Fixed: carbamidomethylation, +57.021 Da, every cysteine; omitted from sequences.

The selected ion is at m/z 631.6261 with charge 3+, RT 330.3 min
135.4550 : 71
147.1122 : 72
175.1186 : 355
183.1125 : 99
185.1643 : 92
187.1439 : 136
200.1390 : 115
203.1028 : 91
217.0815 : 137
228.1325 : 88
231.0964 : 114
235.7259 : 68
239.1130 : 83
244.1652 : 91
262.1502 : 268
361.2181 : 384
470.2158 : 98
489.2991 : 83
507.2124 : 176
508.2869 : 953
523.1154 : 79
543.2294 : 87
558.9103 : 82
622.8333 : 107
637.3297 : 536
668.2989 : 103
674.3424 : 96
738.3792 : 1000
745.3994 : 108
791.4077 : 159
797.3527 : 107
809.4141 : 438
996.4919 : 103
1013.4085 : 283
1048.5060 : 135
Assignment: VTHENSETDAATEFVSR
Est. probability: 0.99
Monoisotopic mass: 1891.8548 Da; Precursor neutral mass: 1891.856 Da; Order taken from the database: V1-S6, E7-D9
Annotated peaks: 738.38 (y6+); 508.29 (y4+); 637.33 (y5+); 809.41 (y7+); 361.22 (y3+); 175.12 (y1+); 1013.41 (b9+); 262.15 (y2+); 507.21 (b9++); 791.41 (y7-H2O+); 217.08 (internal SE); 231.10 (internal ET); 668.30 (b6+); 183.11 (b2-H2O+); 203.10 (internal ET-CO); 239.11 (internal TH)

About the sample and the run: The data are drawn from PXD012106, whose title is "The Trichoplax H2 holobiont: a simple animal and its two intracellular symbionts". Organism(s): Trichoplax sp. H2. The sample: material: whole animals. Digestion of the proteins employed trypsin. Acquired on Q Exactive with HCD.